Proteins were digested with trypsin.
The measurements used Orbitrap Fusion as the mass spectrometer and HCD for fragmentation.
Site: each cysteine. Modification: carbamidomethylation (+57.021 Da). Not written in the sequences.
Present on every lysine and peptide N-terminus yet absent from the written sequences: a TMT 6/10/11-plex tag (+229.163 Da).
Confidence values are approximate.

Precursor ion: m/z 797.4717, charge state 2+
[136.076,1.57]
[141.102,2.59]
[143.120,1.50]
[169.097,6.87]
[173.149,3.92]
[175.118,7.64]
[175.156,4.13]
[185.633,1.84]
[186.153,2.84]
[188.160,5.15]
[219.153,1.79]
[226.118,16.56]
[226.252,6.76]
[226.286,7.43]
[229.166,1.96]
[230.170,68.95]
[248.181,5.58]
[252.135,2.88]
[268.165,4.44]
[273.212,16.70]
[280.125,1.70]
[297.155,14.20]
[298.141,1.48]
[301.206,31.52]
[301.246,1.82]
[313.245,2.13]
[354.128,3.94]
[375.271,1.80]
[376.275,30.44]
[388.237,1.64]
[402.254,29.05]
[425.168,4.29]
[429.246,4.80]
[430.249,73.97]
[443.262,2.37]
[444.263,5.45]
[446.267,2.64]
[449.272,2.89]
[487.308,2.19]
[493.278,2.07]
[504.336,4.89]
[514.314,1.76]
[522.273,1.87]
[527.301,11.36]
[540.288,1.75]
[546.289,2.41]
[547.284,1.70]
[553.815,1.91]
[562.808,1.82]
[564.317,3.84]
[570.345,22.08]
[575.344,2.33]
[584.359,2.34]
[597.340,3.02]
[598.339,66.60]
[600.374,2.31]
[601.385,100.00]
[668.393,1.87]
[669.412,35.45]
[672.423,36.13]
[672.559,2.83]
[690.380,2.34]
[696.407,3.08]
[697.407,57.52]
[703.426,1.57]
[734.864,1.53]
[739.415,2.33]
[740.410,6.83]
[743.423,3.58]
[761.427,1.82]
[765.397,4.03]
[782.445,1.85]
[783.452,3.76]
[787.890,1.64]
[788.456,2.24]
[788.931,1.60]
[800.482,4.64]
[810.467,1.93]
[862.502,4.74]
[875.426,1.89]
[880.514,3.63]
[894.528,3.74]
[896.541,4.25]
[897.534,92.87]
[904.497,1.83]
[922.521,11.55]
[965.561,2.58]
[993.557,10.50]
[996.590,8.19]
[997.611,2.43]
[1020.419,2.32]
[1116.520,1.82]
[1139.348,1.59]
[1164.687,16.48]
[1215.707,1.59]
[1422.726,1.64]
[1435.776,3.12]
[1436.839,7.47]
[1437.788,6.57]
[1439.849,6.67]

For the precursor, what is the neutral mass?
With 1.00728 as the proton mass, (m/z − 1.00728) × 2 = 1592.929 Da.

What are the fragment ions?
376.275 (y1); 504.336 (y2); 601.385 (y3); 672.423 (y4); 800.482 (y5); 897.534 (y6); 449.272 (y6^2+); 1164.687 (y9); 301.206 (b1); 430.249 (b2); 527.301 (b3); 598.339 (b4); 697.407 (b5); 922.521 (b7); 993.557 (b8); 487.308 (y2-NH3); 584.359 (y3-NH3); 783.452 (y5-NH3); 880.514 (y6-NH3); 273.212 (a1); 402.254 (a2); 570.345 (a4); 669.412 (a5); 894.528 (a7); 965.561 (a8); 141.102 (int(PA-CO)); 169.097 (int(PA)); 226.118 (int(PQ)); 268.165 (int(PAV)); 297.155 (int(PQA)); 298.141 (int(EPA)); 493.278 (int(PAVPQ)); 564.317 (int(PAVPQA)); 230.170 (tag ion)

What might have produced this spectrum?
AEPAVPQAPQK
Confidence in the match: 99%

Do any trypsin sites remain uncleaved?
None were missed.

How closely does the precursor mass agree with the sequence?
Calc. m/z 797.4719, error -0.2 ppm.

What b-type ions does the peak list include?
b1, b2, b3, b4, b5, b7 and b8.

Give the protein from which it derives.
Myosin light chain 6B (MYL6B, P14649), residues 36 to 46.